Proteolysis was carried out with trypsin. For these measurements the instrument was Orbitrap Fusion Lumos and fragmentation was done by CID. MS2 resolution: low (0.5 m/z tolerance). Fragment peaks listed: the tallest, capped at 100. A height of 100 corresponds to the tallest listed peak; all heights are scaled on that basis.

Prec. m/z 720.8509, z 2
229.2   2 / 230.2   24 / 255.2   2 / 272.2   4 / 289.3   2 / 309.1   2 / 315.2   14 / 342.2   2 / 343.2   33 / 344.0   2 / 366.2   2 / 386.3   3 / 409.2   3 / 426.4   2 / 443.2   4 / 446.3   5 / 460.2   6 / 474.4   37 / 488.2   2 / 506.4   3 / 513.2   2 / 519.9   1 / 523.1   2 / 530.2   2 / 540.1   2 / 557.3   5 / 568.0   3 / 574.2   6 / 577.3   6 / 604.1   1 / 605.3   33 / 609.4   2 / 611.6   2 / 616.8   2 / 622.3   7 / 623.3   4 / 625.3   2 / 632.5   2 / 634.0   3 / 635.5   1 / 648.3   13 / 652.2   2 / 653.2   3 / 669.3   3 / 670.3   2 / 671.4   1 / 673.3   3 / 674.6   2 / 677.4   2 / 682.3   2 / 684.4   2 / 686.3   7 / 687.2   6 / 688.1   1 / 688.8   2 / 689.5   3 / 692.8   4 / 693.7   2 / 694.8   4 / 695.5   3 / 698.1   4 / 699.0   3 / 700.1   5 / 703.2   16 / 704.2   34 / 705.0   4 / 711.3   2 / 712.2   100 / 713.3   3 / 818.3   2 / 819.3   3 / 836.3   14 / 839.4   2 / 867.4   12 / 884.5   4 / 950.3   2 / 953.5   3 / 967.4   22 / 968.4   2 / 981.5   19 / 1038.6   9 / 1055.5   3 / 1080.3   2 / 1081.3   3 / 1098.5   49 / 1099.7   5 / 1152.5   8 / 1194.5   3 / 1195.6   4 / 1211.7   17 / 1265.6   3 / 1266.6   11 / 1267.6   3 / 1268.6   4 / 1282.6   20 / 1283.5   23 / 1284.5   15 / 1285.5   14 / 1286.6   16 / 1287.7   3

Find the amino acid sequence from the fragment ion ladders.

Given a precursor m/z of 720.8509 and a charge of 2+, the neutral mass equals 1439.687 Da.

y series from the C-terminal end, starting value H2O + H+ (19.018):
y? 460.2: +441.2 = an unassigned stretch
y? 574.2: +114.0 = N
y? 836.3: +262.1 = maybe D + F, or D + M(+15.99), or M + M, or V + Y; order not shown
y? 967.4: +131.1 = M
y? 1098.5: +131.1 = M
Gap from the last y ion to MH+: 342.2 = L/I with the terminal +229.16

The b series is read from the N-terminus and starts from a proton (1.007):
b1 343.2: +342.2 = L/I with the terminal +229.16
b2 474.4: +131.2 = M
b3 605.3: +130.9 = M
b5 867.4: +262.1 = maybe D + F, or D + M(+15.99), or M + M, or V + Y; order not shown
b6 981.5: +114.1 = N
b7 1038.6: +57.1 = G
b8 1152.5: +113.9 = N
b9 1266.6: +114.1 = N
Delta mass, final b ion to full peptide (MH+ minus water): 156.1 = R

These singly charged ions give only part of the sequence: (tmt)-LMM(262.1 Da)NGNNR. Mass does not tell L from I, so L stands for either.

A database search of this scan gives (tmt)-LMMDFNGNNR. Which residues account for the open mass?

DF weighs 262.095, for the gap of 262.1.
Total: 1439.685 Da calculated, 1439.687 Da from the precursor.

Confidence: 0.98
Explained peaks:
ion	m/z
precursor-H2O++	712.2
y9	1098.5
b2	474.4
b3	605.3
b1	343.2
y8	967.4
b6	981.5
y7	836.3
a1	315.2
b5	867.4
b9	1266.6
b7	1038.6
b8	1152.5
y5	574.2
a3	577.3
y4	460.2
a2	446.3
y5-NH3	557.3
y9 13C	1099.7
y4-NH3	443.2
y9-NH3	1081.3
b9 13C	1267.6
y7-NH3	819.3
a6	953.5
y7-H2O	818.3
y8 13C	968.4
y8-NH3	950.3